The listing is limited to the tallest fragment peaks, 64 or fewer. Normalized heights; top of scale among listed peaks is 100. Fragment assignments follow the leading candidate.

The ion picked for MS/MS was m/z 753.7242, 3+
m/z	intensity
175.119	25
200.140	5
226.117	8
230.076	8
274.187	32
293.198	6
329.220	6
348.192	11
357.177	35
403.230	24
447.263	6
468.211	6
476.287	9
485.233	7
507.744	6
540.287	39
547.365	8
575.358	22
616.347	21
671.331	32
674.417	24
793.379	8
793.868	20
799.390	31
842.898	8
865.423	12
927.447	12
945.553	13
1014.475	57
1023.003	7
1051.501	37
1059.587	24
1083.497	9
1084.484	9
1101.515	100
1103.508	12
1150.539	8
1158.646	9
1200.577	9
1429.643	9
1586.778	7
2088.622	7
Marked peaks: 175.12 -> y_1 +R | 274.19 -> y_2 +V | 403.23 -> y_3 +E | 540.29 -> y_4 +H | 671.33 -> y_5 +M | 799.39 -> y_6 +Q | 927.45 -> y_7 +Q | 1014.48 -> y_8 +S | 507.74 -> y_8++ | 1101.52 -> y_9 +S | 1200.58 -> y_10 +V | 1429.64 -> y_12 +DN | 793.38 -> y_14++ +GV | 842.90 -> y_15++ +V | 329.22 -> b_3 +KSL | 476.29 -> b_4 +F | 575.36 -> b_5 +V | 674.42 -> b_6 +V | 945.55 -> b_9 +GVD | 1059.59 -> b_10 +N | 1158.65 -> b_11 +V | 1083.50 -> y_9-H2O | 1084.48 -> y_9-NH3 | 547.37 -> a_5 | 230.08 -> int DN | 348.19 -> int SLF | 447.26 -> int SLFV
Likeliest peptide: KSLFVVGVDNVSSQQMHEVR - very high, 99%
Monoisotopic mass: 2258.1478 Da; Share of listed intensity explained: 74%; Source protein: Large ribosomal subunit protein uL10 (RPP0, P05317); Location: 23-42; Taxon: Saccharomyces cerevisiae; Observed mass: 2258.151 Da; Residues whose order the peaks leave open: K1-L3, G7-V8

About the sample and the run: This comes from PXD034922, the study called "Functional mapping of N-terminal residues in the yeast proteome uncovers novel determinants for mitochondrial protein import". The sample analysed here came from Saccharomyces cerevisiae. The study tests whether N-terminal acetyltransferases NatA, NatB and NatC bind translating ribosomes that make specific sets of proteins, especially mitochondrial precursors for NatC. Protein A-tagged catalytic subunits (Ard1p, Nat3p, Mak3p) were immunoprecipitated by selective translating ribosome affinity purification, with an untagged strain as control. Co-purified proteins were identified by label-free LC-MS/MS in two independent experiments. Experimental condition: strain: BY4741; material: cells; genotype: ARD1-protein A tagged; treatment: bait Ard1p (NatA); extract: IgG affinity purification of translating ribosomes (sel-TRAP). Digestion protease: trypsin. Fragmentation: HCD; instrument: Q Exactive.